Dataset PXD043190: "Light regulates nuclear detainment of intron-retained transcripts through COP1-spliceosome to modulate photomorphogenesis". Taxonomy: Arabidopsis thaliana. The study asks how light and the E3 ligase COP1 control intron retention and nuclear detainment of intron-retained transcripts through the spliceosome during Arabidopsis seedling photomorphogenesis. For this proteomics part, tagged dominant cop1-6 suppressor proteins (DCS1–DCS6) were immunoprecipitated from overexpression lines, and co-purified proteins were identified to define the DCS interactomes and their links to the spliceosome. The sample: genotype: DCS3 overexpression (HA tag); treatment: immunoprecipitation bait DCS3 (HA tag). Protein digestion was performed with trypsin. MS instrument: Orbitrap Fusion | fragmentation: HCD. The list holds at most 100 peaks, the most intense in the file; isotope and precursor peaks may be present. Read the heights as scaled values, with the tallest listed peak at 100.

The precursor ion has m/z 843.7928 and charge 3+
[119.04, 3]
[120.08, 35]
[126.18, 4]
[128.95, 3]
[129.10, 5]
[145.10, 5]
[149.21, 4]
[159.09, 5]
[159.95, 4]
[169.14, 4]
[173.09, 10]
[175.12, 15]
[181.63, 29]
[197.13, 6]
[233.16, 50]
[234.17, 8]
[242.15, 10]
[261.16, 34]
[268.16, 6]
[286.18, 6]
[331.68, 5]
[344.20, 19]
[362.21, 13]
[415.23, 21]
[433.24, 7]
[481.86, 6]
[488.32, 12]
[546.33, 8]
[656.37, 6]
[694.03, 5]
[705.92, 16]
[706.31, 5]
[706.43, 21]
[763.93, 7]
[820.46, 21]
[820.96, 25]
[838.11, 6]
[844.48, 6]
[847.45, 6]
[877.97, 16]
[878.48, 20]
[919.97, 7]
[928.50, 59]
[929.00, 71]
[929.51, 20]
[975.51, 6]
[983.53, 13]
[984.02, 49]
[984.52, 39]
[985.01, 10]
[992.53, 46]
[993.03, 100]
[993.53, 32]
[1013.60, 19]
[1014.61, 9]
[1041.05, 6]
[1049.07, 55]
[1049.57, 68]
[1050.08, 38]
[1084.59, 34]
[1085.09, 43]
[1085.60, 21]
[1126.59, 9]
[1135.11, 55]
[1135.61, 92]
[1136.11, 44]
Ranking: {"FLTALQTDNDLQRPSVLESLIR": "99%"}
Modified residues: none | Chemical formula: C111H185N31O36 | Calculated mass: 2528.3599 Da | Error: -1.3 ppm | Neutral mass: 2528.357 Da
Peak annotations:
| m/z | ion |
|---|---|
| 120.08 | F immonium |
| 145.10 | int TA-CO |
| 173.09 | int TA |
| 175.12 | y1 |
| 233.16 | a2 |
| 234.17 | a2+i |
| 242.15 | int LQ |
| 261.16 | b2 |
| 268.16 | int LTA-H2O |
| 286.18 | int LTA |
| 344.20 | b3-H2O |
| 362.21 | b3 |
| 415.23 | b4-H2O |
| 433.24 | b4 |
| 488.32 | y4 |
| 546.33 | b5 |
| 656.37 | b6-H2O |
| 705.92 | y12^2 |
| 820.46 | y14^2 |
| 820.96 | y14^2+i |
| 838.11 | precursor-NH3^3 |
| 877.97 | y15^2 |
| 878.48 | y15^2+i |
| 928.50 | y16^2 |
| 929.00 | y16^2+i |
| 929.51 | y16^2+2i |
| 983.53 | y17-H2O^2 |
| 984.02 | y17-NH3^2 |
| 984.52 | y17-NH3^2+i |
| 992.53 | y17^2 |
| 993.03 | y17^2+i |
| 993.53 | y17^2+2i |
| 1013.60 | y9 |
| 1014.61 | y9+i |
| 1049.07 | y18^2 |
| 1049.57 | y18^2+i |
| 1050.08 | y18^2+2i |
| 1084.59 | y19^2 |
| 1085.09 | y19^2+i |
| 1085.60 | y19^2+2i |
| 1126.59 | y20-NH3^2 |
| 1135.11 | y20^2 |
| 1135.61 | y20^2+i |
| 1136.11 | y20^2+2i |